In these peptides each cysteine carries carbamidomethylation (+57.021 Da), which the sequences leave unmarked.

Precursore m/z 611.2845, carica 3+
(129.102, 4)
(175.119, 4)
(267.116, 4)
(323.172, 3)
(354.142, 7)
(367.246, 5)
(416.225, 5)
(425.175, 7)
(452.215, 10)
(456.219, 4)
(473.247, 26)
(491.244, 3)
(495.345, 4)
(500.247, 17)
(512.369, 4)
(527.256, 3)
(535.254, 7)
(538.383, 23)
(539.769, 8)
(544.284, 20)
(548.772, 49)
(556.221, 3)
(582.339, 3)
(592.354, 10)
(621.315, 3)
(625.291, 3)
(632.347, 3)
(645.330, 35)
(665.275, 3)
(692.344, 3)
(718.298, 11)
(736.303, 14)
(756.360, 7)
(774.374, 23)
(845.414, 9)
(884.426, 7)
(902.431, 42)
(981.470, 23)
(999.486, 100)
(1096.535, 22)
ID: MYQGGAGAPPGAETAGPGSR (high)
PTMs: none
Molecular formula: C76H118N24O27S
Calculated monoisotopic mass: 1830.8319 Da
Intensity explained: 84%
Measured neutral mass: 1830.832 Da
Order taken from the database: M1-G7, P17-S19
Assignments:
175.119  y_1
267.116  a_2
323.172  y_7++
416.225  y_4
452.215  internal-PPGAE
456.219  y_5-NH3
473.247  y_5
491.244  y_11-H2O++
500.247  y_11++
527.256  y_6-NH3
539.769  y_12-H2O++
544.284  y_6
548.772  y_12++
645.330  y_7
665.275  b_7
718.298  b_8-H2O
736.303  b_8
756.360  y_8-H2O
774.374  y_8
845.414  y_9
884.426  y_10-H2O
902.431  y_10
981.470  y_11-H2O
999.486  y_11
1096.535  y_12

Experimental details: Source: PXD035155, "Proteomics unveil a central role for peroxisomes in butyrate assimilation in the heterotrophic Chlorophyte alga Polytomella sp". The biological source of the sample is Polytomella sp. SAG 198.80. Conditions of this sample: strain: SAG 198.80; material: cells; medium: HAP medium with acetate (1 gC/L); time: exponential growth phase. Peptides were produced with trypsin as the protease. Source instrument: Q Exactive HF.